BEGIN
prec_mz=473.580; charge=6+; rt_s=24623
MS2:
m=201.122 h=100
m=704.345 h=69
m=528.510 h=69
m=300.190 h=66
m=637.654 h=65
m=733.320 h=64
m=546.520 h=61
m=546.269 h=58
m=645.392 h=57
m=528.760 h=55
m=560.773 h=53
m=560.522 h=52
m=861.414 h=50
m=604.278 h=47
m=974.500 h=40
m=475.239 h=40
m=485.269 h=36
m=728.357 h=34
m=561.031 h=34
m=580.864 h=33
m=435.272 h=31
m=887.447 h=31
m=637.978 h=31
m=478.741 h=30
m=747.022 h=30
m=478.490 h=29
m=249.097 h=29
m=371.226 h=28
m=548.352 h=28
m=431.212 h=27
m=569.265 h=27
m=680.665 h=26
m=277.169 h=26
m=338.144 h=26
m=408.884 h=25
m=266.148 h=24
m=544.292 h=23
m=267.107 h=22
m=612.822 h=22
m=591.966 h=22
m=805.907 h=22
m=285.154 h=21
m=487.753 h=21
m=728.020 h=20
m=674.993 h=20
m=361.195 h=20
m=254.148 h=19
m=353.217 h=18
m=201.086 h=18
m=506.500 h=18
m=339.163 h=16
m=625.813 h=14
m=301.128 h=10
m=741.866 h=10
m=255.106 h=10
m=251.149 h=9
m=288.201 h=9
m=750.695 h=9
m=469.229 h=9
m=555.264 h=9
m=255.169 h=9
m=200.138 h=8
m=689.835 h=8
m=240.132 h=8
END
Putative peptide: SLVANLGAAEHYKEEHLLKEENWR
Assignment confidence: high
Mods: none; Matched intensity: 56%; Cleavages seen: 20 of 23; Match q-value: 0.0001; Order not fixed by the main ion series: S1-L2, W23-R24
Fragment matches:
ion	m/z
internal-AE	201.086
b2+	201.122
internal-EH-H2O	249.097
internal-HL	251.149
internal-EH	267.107
internal-VAN	285.154
b3+	300.190
internal-HY	301.128
internal-AEH	338.144
b4-H2O+	353.217
y2+	361.195
b4+	371.226
y9+++	408.884
y6++	431.212
y3+	475.239
b5+	485.269
y7++	487.753
y8++	544.292
y13+++	591.966
y4+	604.278
y9++	612.822
y14+++	637.654
y15+++	680.665
y16+++	704.345
y17+++	728.020
y17+++ 13C	728.357
y5+	733.320
y11++	741.866
y18+++	747.022
y12++	805.907
y6+	861.414
y13++	887.447
y7+	974.500

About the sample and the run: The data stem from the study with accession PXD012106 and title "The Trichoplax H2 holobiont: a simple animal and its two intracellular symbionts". Species sampled: Trichoplax sp. H2. Digestion was done with trypsin. Instrument: Q Exactive (fragmentation by HCD).